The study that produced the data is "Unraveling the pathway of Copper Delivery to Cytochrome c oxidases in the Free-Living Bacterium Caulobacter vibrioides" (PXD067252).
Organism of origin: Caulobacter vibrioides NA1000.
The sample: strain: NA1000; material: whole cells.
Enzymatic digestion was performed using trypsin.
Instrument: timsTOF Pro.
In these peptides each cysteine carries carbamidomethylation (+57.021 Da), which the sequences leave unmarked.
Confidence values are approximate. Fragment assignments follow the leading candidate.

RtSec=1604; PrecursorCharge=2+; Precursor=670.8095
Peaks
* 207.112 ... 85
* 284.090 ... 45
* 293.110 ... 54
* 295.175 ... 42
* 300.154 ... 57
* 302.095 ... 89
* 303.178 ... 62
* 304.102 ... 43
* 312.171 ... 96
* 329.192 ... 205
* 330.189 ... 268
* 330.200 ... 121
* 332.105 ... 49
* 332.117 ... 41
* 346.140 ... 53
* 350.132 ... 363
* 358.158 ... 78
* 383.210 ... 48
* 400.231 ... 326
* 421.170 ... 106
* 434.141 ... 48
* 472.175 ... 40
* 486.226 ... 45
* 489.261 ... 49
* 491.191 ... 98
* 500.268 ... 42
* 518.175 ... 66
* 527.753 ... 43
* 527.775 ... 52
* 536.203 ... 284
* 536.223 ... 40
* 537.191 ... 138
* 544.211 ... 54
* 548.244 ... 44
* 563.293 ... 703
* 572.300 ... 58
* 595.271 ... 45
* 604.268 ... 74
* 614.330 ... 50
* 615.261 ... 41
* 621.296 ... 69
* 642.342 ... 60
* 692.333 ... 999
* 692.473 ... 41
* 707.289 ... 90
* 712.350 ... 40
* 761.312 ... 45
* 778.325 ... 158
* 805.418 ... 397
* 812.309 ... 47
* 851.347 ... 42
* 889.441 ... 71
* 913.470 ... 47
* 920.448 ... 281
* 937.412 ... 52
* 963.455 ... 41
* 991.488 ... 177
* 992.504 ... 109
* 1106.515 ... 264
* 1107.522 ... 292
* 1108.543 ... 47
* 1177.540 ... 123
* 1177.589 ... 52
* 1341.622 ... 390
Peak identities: 329.192 y3 +PGR, 400.231 y4 +A, 563.293 y5 +Y, 692.333 y6 +E, 805.418 y7 +I, 920.448 y8 +D, 991.488 y9 +A, 1106.515 y10 +D, 1177.540 y11 +A, 350.132 b3 +YAD, 421.170 b4 +A, 536.203 b5 +D, 778.325 b7 +IE, 312.171 y3-NH3, 383.210 y4-NH3, 207.112 a2, 293.110 int. EY, 300.154 int. ADI, 302.095 int. DAD, 358.158 int. DIE, 1107.522 y10 iso1
Hits:
* YADADIEYAPGR | 99%
Chemical formula: C59H85N15O21; Monoisotopic mass: 1339.6044 Da; Mass error: +0.0 ppm; Share of listed intensity explained: 63%; Bonds covered: 9 of 11; Precursor neutral mass: 1339.604 Da